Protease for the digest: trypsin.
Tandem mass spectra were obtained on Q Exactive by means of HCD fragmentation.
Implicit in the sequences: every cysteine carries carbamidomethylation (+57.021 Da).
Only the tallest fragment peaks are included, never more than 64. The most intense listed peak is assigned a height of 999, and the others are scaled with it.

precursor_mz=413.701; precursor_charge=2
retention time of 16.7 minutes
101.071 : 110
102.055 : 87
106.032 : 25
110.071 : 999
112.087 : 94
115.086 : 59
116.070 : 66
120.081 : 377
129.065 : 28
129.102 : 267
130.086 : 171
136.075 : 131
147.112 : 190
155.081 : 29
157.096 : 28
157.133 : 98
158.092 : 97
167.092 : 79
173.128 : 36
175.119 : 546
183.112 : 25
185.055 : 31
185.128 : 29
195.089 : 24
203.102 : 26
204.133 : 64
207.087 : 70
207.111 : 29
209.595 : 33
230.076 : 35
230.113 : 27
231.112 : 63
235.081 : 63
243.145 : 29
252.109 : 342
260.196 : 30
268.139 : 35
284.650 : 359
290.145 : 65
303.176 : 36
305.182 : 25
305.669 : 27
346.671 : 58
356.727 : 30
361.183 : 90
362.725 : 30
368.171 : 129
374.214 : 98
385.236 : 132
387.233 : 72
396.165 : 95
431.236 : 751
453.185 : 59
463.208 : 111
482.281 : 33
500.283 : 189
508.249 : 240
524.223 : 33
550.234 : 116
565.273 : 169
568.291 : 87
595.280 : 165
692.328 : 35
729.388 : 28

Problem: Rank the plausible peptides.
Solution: (pyro)-QFHGAQR (0.98)

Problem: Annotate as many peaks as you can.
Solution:
y1	175.119
y2	303.176
y3	374.214
y4	431.236
y5	568.291
y5(2+)	284.650
b3	396.165
b4	453.185
b5	524.223
y1-17	158.092
a2	231.112
a3	368.171
GA internal	129.065
HG-28 internal	167.092
HG internal	195.089
imm(Q)	101.071
imm(H)	110.071
imm(R-17)	112.087
imm(F)	120.081

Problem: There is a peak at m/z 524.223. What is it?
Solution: The ion at m/z 524.223 is b5, corresponding to the first 5 residues (QFHGA), charge 1+.

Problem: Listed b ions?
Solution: b3, b4 and b5.

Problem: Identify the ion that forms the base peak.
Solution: The ion at m/z 110.071 is imm(H), corresponding to the immonium ion of histidine.

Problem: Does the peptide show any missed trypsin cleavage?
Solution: Zero.